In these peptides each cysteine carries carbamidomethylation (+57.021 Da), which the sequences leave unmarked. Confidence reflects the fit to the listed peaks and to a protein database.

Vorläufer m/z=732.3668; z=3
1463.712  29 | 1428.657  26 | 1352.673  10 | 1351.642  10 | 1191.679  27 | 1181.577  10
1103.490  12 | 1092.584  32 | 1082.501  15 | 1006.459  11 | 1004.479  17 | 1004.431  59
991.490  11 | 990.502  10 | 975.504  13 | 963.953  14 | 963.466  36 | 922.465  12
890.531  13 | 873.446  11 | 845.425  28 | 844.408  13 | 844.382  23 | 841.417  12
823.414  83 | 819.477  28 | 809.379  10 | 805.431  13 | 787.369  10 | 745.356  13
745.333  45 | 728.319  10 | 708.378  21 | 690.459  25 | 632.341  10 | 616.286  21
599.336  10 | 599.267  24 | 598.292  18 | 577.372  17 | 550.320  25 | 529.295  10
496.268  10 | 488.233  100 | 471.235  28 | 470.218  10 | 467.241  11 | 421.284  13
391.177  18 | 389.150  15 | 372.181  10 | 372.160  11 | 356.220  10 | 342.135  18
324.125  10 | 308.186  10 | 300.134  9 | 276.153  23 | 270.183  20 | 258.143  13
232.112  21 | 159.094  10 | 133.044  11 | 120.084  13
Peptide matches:
1) LGVPPLLEASDVCVEQPDEK 0.99
Precursor mass error: -1.9 ppm
Share of listed intensity explained: 50%
Bonds covered: 12 of 19
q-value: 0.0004
Neutral mass: 2194.079 Da
What each peak is:
immonium C(cam) 133.044
y2-H2O 258.143
b3 270.183
y2 276.153
y5-NH3²⁺ 300.134
internal-CVE 389.150
y3 391.177
y4-H2O 470.218
y4 488.233
internal-PPLLE 550.320
b6 577.372
y5-H2O 598.292
y5-NH3 599.267
y5 616.286
b7 690.459
y6-NH3 728.319
y6 745.333
y7 844.408
b9 890.531
y17²⁺ 963.466
y8 1004.431
y18-NH3²⁺ 1004.479
b11 1092.584
y9 1103.490
b12 1191.679

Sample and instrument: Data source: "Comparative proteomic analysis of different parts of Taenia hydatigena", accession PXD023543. Species: Taenia hydatigena. Digestion was done with trypsin. Tandem mass spectra were obtained on TripleTOF 5600.